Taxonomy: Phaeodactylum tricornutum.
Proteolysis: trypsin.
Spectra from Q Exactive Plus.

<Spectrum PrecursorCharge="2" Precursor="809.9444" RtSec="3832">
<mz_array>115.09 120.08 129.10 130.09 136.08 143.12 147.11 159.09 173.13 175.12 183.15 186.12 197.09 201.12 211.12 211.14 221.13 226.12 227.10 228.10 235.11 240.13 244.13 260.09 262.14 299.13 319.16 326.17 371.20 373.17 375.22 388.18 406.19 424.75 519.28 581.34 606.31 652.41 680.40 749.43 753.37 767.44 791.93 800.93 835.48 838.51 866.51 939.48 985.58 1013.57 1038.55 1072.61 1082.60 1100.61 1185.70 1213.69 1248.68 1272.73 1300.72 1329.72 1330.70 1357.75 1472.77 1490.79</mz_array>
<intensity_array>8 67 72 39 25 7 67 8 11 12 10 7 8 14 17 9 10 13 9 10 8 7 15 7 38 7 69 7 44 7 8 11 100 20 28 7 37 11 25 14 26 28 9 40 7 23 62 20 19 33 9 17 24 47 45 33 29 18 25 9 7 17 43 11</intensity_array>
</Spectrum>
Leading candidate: [+42.0106]-TARPLVSVFSLSGDK 99%
PTMs: acetylation on the N-terminus; Precursor error: +1.0 ppm; Explained intensity: 87%; Cleavages seen: 11 of 14; Measured neutral mass: 1617.874 Da
Interpreted peaks:
F immonium: 120.08
y1-H2O: 129.10
y1-NH3: 130.09
y1: 147.11
int. SL-CO: 173.13
int. PL-CO: 183.15
b2-H2O: 197.09
int. SL: 201.12
int. PL: 211.14
int. FS: 235.11
y2-H2O: 244.13
int. SGD: 260.09
y2: 262.14
y3: 319.16
b3: 371.20
int. LSGD: 373.17
b7-H2O++: 375.22
y4-H2O: 388.18
y4: 406.19
b8-H2O++: 424.75
y5: 519.28
b5: 581.34
y6: 606.31
a6: 652.41
b6: 680.40
b7-H2O: 749.43
y7: 753.37
b7: 767.44
parent-H2O++: 800.93
a8: 838.51
b8: 866.51
y9: 939.48
a9: 985.58
b9: 1013.57
y10: 1038.55
a10: 1072.61
b10-H2O: 1082.60
b10: 1100.61
a11: 1185.70
b11: 1213.69
y12: 1248.68
a12: 1272.73
b12: 1300.72
b13: 1357.75
b14: 1472.77